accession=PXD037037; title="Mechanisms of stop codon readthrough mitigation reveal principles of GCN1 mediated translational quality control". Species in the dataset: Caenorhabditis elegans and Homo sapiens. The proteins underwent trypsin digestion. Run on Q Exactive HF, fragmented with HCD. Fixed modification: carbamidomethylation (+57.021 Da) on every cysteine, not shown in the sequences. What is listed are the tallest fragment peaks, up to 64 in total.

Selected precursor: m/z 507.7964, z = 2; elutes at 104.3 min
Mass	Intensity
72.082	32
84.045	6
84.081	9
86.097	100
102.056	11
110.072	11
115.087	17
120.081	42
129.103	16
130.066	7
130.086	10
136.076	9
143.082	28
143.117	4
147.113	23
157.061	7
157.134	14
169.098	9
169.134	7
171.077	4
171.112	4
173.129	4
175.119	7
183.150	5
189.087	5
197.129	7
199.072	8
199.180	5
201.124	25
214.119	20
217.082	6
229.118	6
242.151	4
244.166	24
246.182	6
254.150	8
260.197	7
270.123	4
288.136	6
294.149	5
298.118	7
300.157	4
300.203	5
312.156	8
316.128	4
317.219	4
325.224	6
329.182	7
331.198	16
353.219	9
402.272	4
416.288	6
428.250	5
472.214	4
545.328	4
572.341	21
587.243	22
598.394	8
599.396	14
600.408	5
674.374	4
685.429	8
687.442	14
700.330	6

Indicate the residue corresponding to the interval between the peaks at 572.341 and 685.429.
The two peaks differ by 113.088; this matches leucine or isoleucine (L/I), residue mass 113.084.

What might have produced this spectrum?
1. ESLLGAISPK | 99%

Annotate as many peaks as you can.
imm L/I 86.10 | y2 244.17 | y1 147.11 | y6 572.34 | y3 331.20 | y1-H2O 129.10 | a1 102.06 | y1-NH3 130.09 | imm K-NH3 84.08 | b2-H2O 199.07 | b3-H2O 312.16 | y7 685.43 | internal GAIS 329.18 | imm E-H2O 84.05 | b2 217.08 | a2 189.09 | internal LGA 242.15

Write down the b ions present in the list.
b2.

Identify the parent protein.
ABC-type glutathione-S-conjugate transporter (mrp-1, Q94136, Caenorhabditis elegans), residues 933 to 942; the same sequence is also encoded elsewhere (other genes: 1).

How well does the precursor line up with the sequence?
The calculated value is m/z 507.7951, and the resulting error is +2.5 ppm.